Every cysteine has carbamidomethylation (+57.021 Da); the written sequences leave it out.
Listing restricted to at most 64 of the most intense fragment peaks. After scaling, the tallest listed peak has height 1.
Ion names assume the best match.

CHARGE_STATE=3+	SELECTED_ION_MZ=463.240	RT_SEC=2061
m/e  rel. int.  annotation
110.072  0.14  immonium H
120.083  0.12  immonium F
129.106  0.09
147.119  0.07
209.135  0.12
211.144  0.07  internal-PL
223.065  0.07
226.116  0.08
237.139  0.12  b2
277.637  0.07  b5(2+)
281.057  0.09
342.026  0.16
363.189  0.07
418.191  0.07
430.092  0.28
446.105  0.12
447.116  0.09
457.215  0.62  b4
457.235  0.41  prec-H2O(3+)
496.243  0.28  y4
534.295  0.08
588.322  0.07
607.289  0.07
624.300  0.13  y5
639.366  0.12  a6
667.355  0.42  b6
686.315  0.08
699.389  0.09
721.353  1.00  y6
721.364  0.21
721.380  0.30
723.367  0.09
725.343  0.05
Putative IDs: {"HVYGPLPQSFDK": "99%"}
Formula: C65H94N16O18
Intensity explained: 60%
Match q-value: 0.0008
Residues the ladder does not order: H1-V2, Y3-G4, S9-K12

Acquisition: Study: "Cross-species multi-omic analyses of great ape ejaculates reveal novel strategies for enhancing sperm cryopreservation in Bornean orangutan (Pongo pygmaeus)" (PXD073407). Species in the dataset: Pan troglodytes and Pongo pygmaeus. Recorded for this sample: material: sperm cells. Digest: trypsin. The experiment used Orbitrap Fusion as its mass spectrometer.